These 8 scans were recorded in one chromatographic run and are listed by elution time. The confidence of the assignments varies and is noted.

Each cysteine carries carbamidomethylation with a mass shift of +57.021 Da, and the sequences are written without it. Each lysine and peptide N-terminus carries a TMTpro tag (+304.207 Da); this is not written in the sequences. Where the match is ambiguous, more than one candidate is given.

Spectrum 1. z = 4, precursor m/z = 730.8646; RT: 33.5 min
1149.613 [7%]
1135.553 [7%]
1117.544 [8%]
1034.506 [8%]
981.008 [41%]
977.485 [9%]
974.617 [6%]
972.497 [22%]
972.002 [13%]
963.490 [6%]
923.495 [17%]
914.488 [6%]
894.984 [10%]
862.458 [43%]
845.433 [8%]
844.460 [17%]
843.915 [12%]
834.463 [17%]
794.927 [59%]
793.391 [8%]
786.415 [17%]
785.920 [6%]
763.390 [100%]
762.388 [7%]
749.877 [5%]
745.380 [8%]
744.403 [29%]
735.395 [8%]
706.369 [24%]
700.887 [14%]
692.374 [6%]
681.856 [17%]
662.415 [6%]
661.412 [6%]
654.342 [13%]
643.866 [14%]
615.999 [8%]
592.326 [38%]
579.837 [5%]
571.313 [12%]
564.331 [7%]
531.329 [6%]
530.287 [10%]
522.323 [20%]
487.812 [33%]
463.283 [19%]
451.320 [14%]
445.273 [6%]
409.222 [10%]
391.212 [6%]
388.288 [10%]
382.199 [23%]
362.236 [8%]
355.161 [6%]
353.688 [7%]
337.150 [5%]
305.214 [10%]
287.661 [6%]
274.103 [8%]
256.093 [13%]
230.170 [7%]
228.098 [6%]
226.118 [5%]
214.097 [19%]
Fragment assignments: [(451.320, "y1"), (974.617, "y5"), (487.812, "y5++"), (571.313, "y6++"), (749.877, "y10++"), (793.391, "y11++"), (843.915, "y12++"), (362.236, "b1"), (463.283, "b2"), (592.326, "b3"), (706.369, "b4"), (763.390, "b5"), (862.458, "b6"), (977.485, "b7"), (1034.506, "b8"), (1135.553, "b9"), (522.323, "y6-H3PO4++"), (579.837, "y7-H3PO4++"), (643.866, "y9-H3PO4++"), (700.887, "y10-H3PO4++"), (744.403, "y11-H3PO4++"), (794.927, "y12-H3PO4++"), (894.984, "y14-H3PO4++"), (923.495, "y15-H3PO4++"), (981.008, "y16-H3PO4++"), (445.273, "b2-H2O"), (745.380, "b5-H2O"), (845.433, "b6-NH3"), (1117.544, "b9-H2O"), (564.331, "a3"), (735.395, "a5"), (834.463, "a6"), (256.093, "N[Deamidated]GT-H2O internal"), (274.103, "N[Deamidated]GT internal"), (305.214, "whole tag")]
Best hit: GTENGVN[Deamidated]GTVTSNGADS[Phospho]PRNRK, probable
Mods: deamidation on N7 and phosphorylation on S17
Calculated monoisotopic mass: 2919.4333 Da
Share of listed intensity explained: 70%
Source protein: Translocating chain-associated membrane protein 1 (Tram1, Q91V04)
Taxon: Mus musculus
Measured neutral mass: 2919.429 Da

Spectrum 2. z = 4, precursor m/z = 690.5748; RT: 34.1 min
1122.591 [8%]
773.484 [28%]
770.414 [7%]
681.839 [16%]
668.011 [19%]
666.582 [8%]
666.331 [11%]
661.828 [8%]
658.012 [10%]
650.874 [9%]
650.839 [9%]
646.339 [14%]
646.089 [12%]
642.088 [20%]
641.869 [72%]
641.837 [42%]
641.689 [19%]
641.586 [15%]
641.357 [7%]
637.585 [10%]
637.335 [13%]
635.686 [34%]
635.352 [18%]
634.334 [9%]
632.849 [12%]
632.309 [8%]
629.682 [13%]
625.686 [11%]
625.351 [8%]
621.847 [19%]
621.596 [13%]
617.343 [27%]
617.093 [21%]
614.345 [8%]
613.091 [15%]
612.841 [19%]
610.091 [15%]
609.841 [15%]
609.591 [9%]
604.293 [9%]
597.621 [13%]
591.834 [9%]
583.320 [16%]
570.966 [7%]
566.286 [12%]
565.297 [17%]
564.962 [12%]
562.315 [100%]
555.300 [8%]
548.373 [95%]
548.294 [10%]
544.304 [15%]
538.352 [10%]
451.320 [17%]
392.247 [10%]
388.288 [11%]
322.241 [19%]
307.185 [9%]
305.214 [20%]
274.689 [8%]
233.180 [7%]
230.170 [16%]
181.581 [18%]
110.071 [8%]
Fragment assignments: [(451.320, "y1"), (548.373, "y2"), (274.689, "y2++"), (773.484, "y4"), (392.247, "b1"), (562.315, "b3-H3PO4"), (604.293, "b8-H3PO4++"), (305.214, "whole tag")]
Best hit: SST[Phospho]PPRQS[Phospho]PSRSSS[Phospho]PQPK, unlikely / SS[Phospho]TPPRQS[Phospho]PSRSSS[Phospho]PQPK, unlikely / SST[Phospho]PPRQS[Phospho]PS[Phospho]RSSSPQPK, unlikely / SST[Phospho]PPRQS[Phospho]PSRS[Phospho]SSPQPK, unlikely
Too few site-determining ions to place the modification firmly.
Measured neutral mass: 2758.270 Da

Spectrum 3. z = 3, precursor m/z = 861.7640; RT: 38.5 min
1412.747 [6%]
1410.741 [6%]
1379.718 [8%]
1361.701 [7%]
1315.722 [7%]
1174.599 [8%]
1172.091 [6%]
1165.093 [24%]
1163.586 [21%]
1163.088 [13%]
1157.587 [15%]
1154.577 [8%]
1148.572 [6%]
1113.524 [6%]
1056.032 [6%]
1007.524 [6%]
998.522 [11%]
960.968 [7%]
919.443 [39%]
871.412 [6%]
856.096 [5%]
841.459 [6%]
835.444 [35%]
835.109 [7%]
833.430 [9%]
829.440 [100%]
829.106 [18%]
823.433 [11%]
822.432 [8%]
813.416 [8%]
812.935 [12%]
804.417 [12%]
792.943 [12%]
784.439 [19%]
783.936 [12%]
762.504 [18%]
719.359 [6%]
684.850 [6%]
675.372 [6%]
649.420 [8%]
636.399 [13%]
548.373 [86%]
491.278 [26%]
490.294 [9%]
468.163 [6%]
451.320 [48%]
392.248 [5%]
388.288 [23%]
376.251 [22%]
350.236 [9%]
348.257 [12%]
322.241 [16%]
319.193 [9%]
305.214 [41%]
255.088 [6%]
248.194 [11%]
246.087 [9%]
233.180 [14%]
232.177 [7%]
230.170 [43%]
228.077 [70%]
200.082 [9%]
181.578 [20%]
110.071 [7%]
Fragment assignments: [(451.320, "y1"), (548.373, "y2"), (649.420, "y3"), (762.504, "y4"), (376.251, "b1"), (490.294, "b2"), (675.372, "b4"), (804.417, "b5"), (919.443, "b6"), (1113.524, "b8"), (684.850, "b10++"), (783.936, "y12-H3PO4++"), (719.359, "b11-H3PO4++"), (348.257, "a1"), (829.106, "precursor-H3PO4+++"), (856.096, "precursor-NH3+++"), (110.071, "H immonium"), (305.214, "whole tag"), (784.439, "y12-H3PO4++ isotope")]
Best hit: ANGQEN[Deamidated]GHVRS[Phospho]NGDLTPK, probable
Mods: deamidation on N6 and phosphorylation on S11
Calculated monoisotopic mass: 2582.2735 Da
Share of listed intensity explained: 36%
Source protein: MARCKS-related protein (Marcksl1, P28667)
Taxon: Mus musculus
Measured neutral mass: 2582.270 Da

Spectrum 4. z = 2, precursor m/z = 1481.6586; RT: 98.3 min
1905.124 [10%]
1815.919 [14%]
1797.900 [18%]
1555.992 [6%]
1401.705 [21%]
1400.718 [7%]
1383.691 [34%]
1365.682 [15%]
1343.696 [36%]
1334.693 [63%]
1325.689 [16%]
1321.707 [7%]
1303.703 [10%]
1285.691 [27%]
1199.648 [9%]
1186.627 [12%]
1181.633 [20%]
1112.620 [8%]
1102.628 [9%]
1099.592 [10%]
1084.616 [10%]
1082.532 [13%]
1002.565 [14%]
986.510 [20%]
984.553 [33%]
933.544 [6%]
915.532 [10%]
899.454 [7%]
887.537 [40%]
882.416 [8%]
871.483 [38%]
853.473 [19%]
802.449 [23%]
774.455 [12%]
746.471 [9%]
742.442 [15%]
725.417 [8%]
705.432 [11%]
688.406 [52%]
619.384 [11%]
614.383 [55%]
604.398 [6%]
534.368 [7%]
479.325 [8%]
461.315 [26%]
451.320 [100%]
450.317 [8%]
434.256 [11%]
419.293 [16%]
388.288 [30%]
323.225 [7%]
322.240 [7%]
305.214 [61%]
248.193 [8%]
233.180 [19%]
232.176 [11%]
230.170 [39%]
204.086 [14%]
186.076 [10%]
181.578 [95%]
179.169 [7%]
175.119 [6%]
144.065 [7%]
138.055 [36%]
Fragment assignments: [(451.320, "y1"), (614.383, "y2"), (742.442, "y3"), (871.483, "y4"), (986.510, "y5"), (1099.592, "y6"), (1186.627, "y7"), (1285.691, "y8"), (1400.718, "y9"), (461.315, "b1"), (619.384, "b3"), (725.417, "y3-NH3"), (853.473, "y4-H2O"), (1383.691, "y9-NH3"), (688.406, "b4-H3PO4"), (802.449, "b5-H3PO4"), (882.416, "b5-H2O"), (915.532, "b6-H3PO4"), (1002.565, "b7-H3PO4"), (1082.532, "b7-H2O"), (534.368, "a2"), (305.214, "whole tag")]
Best hit: RTGS[Phospho]NISGAS[Phospho]S[Phospho]DVSLDEQYK, unlikely / RTGSNIS[Phospho]GAS[Phospho]S[Phospho]DVSLDEQYK, unlikely / RTGS[Phospho]NIS[Phospho]GASS[Phospho]DVSLDEQYK, unlikely / RTGS[Phospho]NIS[Phospho]GAS[Phospho]SDVSLDEQYK, unlikely
Too few site-determining ions to place the modification firmly.
Source protein: Oxysterol-binding protein 1 (Osbp, Q3B7Z2)
Taxon: Mus musculus
Measured neutral mass: 2961.303 Da

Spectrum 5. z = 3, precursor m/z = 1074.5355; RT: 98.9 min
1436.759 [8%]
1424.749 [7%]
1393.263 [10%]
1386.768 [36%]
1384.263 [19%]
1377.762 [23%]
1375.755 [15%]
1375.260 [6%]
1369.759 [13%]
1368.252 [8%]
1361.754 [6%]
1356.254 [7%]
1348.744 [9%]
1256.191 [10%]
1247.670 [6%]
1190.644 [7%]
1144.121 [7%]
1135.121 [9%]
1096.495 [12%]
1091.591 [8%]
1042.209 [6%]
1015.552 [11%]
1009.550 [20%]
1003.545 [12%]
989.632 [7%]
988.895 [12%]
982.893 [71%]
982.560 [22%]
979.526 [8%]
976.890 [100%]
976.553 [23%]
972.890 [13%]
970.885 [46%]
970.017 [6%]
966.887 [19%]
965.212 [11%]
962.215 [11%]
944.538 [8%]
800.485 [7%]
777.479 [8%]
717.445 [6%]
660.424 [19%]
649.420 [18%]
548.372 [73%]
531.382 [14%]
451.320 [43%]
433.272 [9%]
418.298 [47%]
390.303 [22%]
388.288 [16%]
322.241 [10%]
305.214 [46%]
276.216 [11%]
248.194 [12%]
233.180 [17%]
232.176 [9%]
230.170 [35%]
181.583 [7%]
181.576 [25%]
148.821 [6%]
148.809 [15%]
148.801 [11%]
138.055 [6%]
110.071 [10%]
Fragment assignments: [(451.320, "y1"), (548.372, "y2"), (649.420, "y3"), (777.479, "y4"), (989.632, "y6"), (418.298, "b1"), (531.382, "b2"), (660.424, "b3"), (717.445, "b4"), (1091.591, "b8"), (800.485, "b5-H2O"), (944.538, "b7-H2O"), (390.303, "a1"), (305.214, "whole tag")]
Best hit: LLEGTGSEVSS[Phospho]T[Phospho]RRGGT[Phospho]LVQTPK, unlikely / LLEGTGSEVS[Phospho]S[Phospho]TRRGGT[Phospho]LVQTPK, unlikely / LLEGTGSEVS[Phospho]S[Phospho]T[Phospho]RRGGTLVQTPK, unlikely / LLEGTGSEVS[Phospho]ST[Phospho]RRGGT[Phospho]LVQTPK, unlikely
Too few site-determining ions to place the modification firmly.
Measured neutral mass: 3220.585 Da

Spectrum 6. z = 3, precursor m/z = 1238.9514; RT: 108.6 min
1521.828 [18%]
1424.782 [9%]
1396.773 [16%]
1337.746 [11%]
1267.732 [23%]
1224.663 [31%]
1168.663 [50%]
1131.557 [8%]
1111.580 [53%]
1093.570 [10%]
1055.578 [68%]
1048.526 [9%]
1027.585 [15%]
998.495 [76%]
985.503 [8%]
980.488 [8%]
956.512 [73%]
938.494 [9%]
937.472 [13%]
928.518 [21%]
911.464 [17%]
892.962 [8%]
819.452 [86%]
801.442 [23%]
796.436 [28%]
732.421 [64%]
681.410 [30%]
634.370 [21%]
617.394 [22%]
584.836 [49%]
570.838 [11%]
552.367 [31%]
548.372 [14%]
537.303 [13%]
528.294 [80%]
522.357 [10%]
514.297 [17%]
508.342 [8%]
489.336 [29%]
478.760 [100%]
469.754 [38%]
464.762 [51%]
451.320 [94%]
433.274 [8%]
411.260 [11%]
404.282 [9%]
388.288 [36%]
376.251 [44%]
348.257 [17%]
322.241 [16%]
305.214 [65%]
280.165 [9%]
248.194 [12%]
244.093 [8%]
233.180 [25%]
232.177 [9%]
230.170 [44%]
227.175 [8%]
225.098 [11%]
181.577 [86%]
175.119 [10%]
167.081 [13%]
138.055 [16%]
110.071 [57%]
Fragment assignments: [(451.320, "y1"), (552.367, "y2"), (681.410, "y3"), (796.436, "y4"), (911.464, "y5"), (998.495, "y6"), (1111.580, "y7"), (1224.663, "y8"), (1337.746, "y9"), (1424.782, "y10"), (1521.828, "y11"), (376.251, "b1"), (489.336, "b2"), (617.394, "b3"), (732.421, "b4"), (819.452, "b5"), (956.512, "b6"), (478.760, "b6++"), (1055.578, "b7"), (528.294, "b7++"), (1168.663, "b8"), (584.836, "b8++"), (1267.732, "b9"), (634.370, "b9++"), (1396.773, "b10"), (980.488, "y6-H2O"), (1093.570, "y7-H2O"), (801.442, "b5-H2O"), (938.494, "b6-H2O"), (469.754, "b6-H2O++"), (348.257, "a1"), (928.518, "a6"), (1027.585, "a7"), (225.098, "SH internal"), (227.175, "LL internal"), (244.093, "QD internal"), (411.260, "PSLL internal"), (110.071, "H immonium"), (305.214, "whole tag")]
Best hit: ALQDSHVIVEGGSGEGQGS[Phospho]PSLLLSDDETK picked at isotope +1, likely / ALQDSHVIVEGGS[Phospho]GEGQGSPSLLLSDDETK picked at isotope +1, unlikely
Too few site-determining ions to place the modification firmly.
Source protein: TBC1 domain family member 9B (Tbc1d9b, Q5SVR0)
Taxon: Mus musculus
Measured neutral mass: 3713.832 Da (M+1 peak)

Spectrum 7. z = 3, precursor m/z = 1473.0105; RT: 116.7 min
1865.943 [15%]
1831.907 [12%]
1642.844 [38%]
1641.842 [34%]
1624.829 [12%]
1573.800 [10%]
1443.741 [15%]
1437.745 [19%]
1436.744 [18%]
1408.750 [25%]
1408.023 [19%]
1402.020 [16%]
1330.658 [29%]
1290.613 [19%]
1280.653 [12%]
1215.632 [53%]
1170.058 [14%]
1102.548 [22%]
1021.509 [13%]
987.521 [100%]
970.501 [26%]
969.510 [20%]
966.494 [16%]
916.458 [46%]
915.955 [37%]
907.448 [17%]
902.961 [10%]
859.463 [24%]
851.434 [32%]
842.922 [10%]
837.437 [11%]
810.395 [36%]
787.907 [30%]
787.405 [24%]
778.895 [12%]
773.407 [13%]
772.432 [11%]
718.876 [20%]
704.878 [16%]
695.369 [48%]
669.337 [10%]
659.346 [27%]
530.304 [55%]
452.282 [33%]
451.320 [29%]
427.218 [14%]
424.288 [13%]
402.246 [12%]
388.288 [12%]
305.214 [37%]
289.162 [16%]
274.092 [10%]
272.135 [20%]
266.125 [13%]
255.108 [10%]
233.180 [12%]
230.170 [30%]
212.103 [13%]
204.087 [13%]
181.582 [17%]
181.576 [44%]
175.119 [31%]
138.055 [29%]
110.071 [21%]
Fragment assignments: [(175.119, "y1"), (289.162, "y2"), (402.246, "y3"), (530.304, "y4"), (659.346, "y5"), (772.432, "y6"), (859.463, "y7"), (987.521, "y8"), (1102.548, "y9"), (1215.632, "y10"), (1330.658, "y11"), (1443.741, "y12"), (1641.842, "y14"), (452.282, "b1"), (695.369, "b3"), (810.395, "b4"), (966.494, "b5"), (1280.653, "b8"), (669.337, "b9++"), (1436.744, "b10"), (718.876, "b10++"), (1573.800, "b11"), (787.405, "b11++"), (851.434, "b12++"), (915.955, "b13++"), (1021.509, "b15++"), (272.135, "y2-NH3"), (969.510, "y8-H2O"), (970.501, "y8-NH3"), (1624.829, "y14-NH3"), (778.895, "b11-NH3++"), (842.922, "b12-NH3++"), (907.448, "b13-NH3++"), (424.288, "a1"), (1408.750, "a10"), (212.103, "PN internal"), (266.125, "HQ internal"), (427.218, "PTLD internal"), (110.071, "H immonium"), (305.214, "whole tag"), (787.907, "b11++ isotope"), (916.458, "b13++ isotope"), (1437.745, "b10 isotope"), (1642.844, "y14 isotope")]
Best hit: FQDDRVTNGVHQEPNTGSS[Phospho]PGS[Phospho]PTLDIDQSIEQLNR picked at isotope +1, possible / FQDDRVTNGVHQEPNTGS[Phospho]SPGS[Phospho]PTLDIDQSIEQLNR picked at isotope +1, unlikely / FQDDRVTNGVHQEPNTGS[Phospho]S[Phospho]PGSPTLDIDQSIEQLNR picked at isotope +1, unlikely / FQDDRVTNGVHQEPNT[Phospho]GSSPGS[Phospho]PTLDIDQSIEQLNR picked at isotope +1, unlikely
Too few site-determining ions to place the modification firmly.
Source protein: Tensin-3 (Tns3, Q5SSZ5)
Taxon: Mus musculus
Measured neutral mass: 4416.010 Da (M+1 peak)

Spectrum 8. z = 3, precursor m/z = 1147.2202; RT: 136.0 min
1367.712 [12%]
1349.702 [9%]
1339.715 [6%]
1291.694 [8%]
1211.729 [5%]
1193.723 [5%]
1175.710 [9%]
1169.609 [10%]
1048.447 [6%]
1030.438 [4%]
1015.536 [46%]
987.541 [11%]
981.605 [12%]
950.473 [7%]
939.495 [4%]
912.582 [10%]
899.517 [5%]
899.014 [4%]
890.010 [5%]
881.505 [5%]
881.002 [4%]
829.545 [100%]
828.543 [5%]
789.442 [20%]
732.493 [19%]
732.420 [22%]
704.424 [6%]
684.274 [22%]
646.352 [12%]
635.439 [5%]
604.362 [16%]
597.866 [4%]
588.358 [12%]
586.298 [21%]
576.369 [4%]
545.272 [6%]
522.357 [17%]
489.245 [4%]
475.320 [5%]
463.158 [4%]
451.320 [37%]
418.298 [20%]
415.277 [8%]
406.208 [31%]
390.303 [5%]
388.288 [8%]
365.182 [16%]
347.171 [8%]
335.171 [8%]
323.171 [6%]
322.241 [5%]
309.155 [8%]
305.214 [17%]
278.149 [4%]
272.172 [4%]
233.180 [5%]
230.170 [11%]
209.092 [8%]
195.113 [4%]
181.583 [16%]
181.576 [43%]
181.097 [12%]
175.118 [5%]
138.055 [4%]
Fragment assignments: [(451.320, "y1"), (522.357, "y2"), (635.439, "y3"), (732.493, "y4"), (829.545, "y5"), (415.277, "y5++"), (1291.694, "y9"), (646.352, "y9++"), (418.298, "b1"), (475.320, "b2"), (604.362, "b3"), (732.420, "b4"), (789.442, "b5"), (1015.536, "b7"), (1169.609, "b9"), (1367.712, "b11"), (912.582, "y6-H3PO4"), (1193.723, "y9-H3PO4"), (1349.702, "b11-H2O"), (390.303, "a1"), (576.369, "a3"), (704.424, "a4"), (987.541, "a7"), (1339.715, "a11"), (195.113, "PP internal"), (323.171, "PPQ internal"), (463.158, "T[Phospho]PPS internal"), (305.214, "whole tag")]
Best hit: LGEQGPEPGPTPPQT[Phospho]PT[Phospho]PPST[Phospho]PPLAK, likely / LGEQGPEPGPT[Phospho]PPQT[Phospho]PTPPST[Phospho]PPLAK, unlikely / LGEQGPEPGPT[Phospho]PPQTPT[Phospho]PPST[Phospho]PPLAK, unlikely
Too few site-determining ions to place the modification firmly.
Source protein: Rho GTPase-activating protein 17 (Arhgap17, Q3UIA2)
Taxon: Mus musculus
Measured neutral mass: 3438.639 Da

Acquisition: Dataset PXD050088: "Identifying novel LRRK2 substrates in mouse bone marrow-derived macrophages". Species sampled: Mus musculus. The digestion used trypsin. Spectra were acquired by HCD fragmentation; the instrument was Orbitrap Eclipse.